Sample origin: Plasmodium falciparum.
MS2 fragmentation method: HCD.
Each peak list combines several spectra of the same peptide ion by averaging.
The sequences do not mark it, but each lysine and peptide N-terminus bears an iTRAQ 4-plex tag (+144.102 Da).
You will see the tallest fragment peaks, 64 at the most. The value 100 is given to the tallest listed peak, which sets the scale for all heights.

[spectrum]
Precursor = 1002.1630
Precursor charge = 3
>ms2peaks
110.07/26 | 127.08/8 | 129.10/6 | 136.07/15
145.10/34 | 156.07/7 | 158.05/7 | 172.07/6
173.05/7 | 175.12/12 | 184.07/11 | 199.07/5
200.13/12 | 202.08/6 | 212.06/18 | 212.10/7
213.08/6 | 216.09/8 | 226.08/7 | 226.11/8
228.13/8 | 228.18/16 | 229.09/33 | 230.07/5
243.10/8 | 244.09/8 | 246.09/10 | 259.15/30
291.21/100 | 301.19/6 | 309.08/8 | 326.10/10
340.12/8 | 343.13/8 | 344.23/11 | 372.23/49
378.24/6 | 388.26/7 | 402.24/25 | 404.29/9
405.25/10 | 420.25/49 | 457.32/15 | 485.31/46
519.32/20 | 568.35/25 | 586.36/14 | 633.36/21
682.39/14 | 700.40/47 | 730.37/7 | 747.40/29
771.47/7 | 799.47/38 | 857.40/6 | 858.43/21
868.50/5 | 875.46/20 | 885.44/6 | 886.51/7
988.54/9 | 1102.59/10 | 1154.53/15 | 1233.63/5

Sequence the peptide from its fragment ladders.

Neutral precursor mass: 3003.467 Da, from m/z 1002.1630 at charge 3+.

y ions: C-terminus first, starting mass water plus a proton (19.018):
y1 291.21: +272.19 = K(+144.10)
y2 420.25: +129.04 = E
y3 519.32: +99.07 = V
y4 633.36: +114.04 = N
y5 747.40: +114.04 = N
y6 875.46: +128.06 = Q
y7 988.54: +113.08 = L/I
y8 1102.59: +114.05 = N
y9 1233.63: +131.04 = M
From the last y ion to the intact peptide (MH+): 1770.84 = residues not identified by this step

From the N-terminus, the b series, with one proton (1.007) as its origin:
b1 259.15: +258.14 = N with the terminal +144.10
b2 372.23: +113.08 = L/I
b3 485.31: +113.08 = L/I
b4 586.36: +101.05 = T
b5 700.40: +114.04 = N
b6 799.47: +99.07 = V
b7 886.51: +87.04 = S

The complement of y 1233.63 lies 885.34 from b 886.51: residues not identified by this step

What the steps support is NLLTNVS<885.34>MNLQNNVEK; they leave the rest open. L is written for L/I.

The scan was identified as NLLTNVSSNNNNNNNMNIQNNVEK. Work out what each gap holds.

SNNNNNNN weighs 885.333, for the gap of 885.34.
Total: 3003.467 Da calculated, 3003.467 Da from the precursor.

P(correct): 99%
Interpreted peaks:
  291.21 y1
  420.25 y2
  519.32 y3
  633.36 y4
  747.40 y5
  875.46 y6
  988.54 y7
  1102.59 y8
  1233.63 y9
  259.15 b1
  372.23 b2
  485.31 b3
  586.36 b4
  700.40 b5
  799.47 b6
  886.51 b7
  402.24 y2-H2O
  730.37 y5-NH3
  858.43 y6-NH3
  568.35 b4-H2O
  682.39 b5-H2O
  868.50 b7-H2O
  344.23 a2
  457.32 a3
  771.47 a6
  184.07 int SN-H2O
  200.13 int NI-CO
  202.08 int SN
  216.09 int TN
  228.13 int NI
  229.09 int NN
  243.10 int QN
  246.09 int NM
  343.13 int NNN
  145.10 intact tag